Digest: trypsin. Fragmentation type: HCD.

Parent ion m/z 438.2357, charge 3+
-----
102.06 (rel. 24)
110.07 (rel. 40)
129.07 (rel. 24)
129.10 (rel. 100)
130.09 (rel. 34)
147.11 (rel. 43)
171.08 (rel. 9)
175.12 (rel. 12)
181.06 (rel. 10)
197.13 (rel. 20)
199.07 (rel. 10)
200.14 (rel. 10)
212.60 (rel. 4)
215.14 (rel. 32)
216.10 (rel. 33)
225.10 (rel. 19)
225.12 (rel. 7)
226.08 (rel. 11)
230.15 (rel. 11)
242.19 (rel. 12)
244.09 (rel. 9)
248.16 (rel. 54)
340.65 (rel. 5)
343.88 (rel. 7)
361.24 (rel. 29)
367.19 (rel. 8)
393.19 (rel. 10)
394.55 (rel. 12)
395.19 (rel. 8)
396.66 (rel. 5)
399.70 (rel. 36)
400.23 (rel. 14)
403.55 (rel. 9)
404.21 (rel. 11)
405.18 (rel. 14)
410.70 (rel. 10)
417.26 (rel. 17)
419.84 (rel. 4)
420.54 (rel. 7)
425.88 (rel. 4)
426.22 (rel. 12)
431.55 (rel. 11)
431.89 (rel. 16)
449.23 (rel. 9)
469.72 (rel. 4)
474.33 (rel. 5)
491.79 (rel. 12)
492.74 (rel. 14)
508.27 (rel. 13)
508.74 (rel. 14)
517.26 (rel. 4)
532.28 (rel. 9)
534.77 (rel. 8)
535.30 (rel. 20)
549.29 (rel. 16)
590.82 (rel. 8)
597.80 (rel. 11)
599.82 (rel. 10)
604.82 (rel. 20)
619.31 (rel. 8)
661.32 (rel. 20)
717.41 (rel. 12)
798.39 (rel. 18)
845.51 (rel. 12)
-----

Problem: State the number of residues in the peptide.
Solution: 11 residues long.

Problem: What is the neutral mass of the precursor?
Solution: Computed: 1311.685 Da. Method: (m/z − 1.00728) × 3.

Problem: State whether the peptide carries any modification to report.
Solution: No, none.

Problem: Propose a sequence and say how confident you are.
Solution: NESHKENIITK, almost certain, 99%

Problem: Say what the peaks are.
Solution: 147.11: y1; 248.16: y2; 361.24: y3; 474.33: y4; 717.41: y6; 845.51: y7; 491.79: y8^2+; 535.30: y9^2+; 599.82: y10^2+; 244.09: b2; 129.10: y1-18; 130.09: y1-17; 230.15: y2-18; 590.82: y10-18^2+; 226.08: b2-18; 216.10: a2; 102.06: imm(E); 110.07: imm(H)

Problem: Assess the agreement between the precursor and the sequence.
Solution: Calculated m/z: 438.2334; error: +5.3 ppm.